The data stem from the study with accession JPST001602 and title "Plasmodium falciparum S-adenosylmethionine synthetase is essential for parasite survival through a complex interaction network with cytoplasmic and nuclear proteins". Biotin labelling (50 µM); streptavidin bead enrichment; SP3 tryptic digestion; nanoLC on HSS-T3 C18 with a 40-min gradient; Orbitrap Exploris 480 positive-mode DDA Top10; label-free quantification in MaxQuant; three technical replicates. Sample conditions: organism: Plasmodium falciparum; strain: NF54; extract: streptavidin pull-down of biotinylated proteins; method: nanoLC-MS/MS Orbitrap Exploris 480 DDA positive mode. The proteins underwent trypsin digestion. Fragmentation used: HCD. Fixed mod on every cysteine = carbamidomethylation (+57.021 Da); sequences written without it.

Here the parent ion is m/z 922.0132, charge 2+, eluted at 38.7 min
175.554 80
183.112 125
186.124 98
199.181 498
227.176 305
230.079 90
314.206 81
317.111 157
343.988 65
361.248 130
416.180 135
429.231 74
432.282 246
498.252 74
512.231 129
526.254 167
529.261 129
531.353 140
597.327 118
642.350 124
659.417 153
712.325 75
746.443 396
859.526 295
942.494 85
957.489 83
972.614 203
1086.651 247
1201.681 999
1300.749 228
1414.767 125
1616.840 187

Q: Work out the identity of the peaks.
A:
361.25 → y3 +TLK
432.28 → y4 +A
531.35 → y5 +V
659.42 → y6 +Q
746.44 → y7 +S
859.53 → y8 +L
972.61 → y9 +I
1086.65 → y10 +N
1201.68 → y11 +N(deam)
1300.75 → y12 +V
1414.77 → y13 +N
1616.84 → y15 +SD
227.18 → b2 +LL
314.21 → b3 +S
429.23 → b4 +D
642.35 → b6 +NV
526.25 → b5-NH3
199.18 → a2
230.08 → internal DN
317.11 → internal SDN
416.18 → internal SDNV

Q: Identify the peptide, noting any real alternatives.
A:
* LLSDNVN(deam)NILSQVATLK	0.90
* LLSDNVNN(deam)ILSQVATLK	0.05
The fragments leave the site open.

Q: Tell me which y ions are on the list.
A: y3, y4, y5, y6, y7, y8, y9, y10, y11, y12, y13 and y15.

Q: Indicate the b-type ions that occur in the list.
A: b2, b3, b4 and b6.

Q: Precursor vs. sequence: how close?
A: Compared with the calculated m/z (922.0122), the error amounts to +1.1 ppm.

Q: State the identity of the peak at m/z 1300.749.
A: mz=1300.749; ion=y12; description=the last 12 residues (VNNILSQVATLK), charge 1+